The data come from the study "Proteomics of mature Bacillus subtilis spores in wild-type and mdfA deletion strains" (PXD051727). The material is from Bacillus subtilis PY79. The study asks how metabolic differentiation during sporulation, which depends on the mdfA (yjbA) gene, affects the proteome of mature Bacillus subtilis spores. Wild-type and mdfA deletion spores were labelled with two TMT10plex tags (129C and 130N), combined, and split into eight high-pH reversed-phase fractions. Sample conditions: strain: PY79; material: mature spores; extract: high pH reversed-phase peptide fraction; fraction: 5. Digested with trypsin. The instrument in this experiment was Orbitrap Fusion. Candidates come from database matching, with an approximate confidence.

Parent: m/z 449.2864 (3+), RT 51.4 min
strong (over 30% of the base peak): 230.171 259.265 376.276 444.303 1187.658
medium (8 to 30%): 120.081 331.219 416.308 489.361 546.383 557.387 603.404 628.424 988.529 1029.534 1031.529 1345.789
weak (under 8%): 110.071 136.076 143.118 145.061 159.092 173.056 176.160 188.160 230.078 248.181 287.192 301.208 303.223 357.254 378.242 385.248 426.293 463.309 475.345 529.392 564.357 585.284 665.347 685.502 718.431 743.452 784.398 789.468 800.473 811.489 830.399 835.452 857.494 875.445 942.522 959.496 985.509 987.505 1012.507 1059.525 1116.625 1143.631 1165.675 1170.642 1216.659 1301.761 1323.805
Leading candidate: (+229.16)-TIIADGGIK(+229.16) (prob. 99%)
Taxon: Bacillus subtilis | Observed mass: 1344.837 Da | Order not fixed by the main ion series: none
Fragment matches: 376.276 (y1 +K(+229.16)), 489.361 (y2 +I), 546.383 (y3 +G), 603.404 (y4 +G), 718.431 (y5 +D), 789.468 (y6 +A), 331.219 (b1 +(+229.16)-T), 444.303 (b2 +I), 557.387 (b3 +I), 628.424 (b4 +A), 743.452 (b5 +D), 800.473 (b6 +G), 857.494 (b7 +G), 426.293 (b2-H2O), 303.223 (a1), 416.308 (a2), 529.392 (a3), 230.078 (DGG internal), 230.171 (tag ion)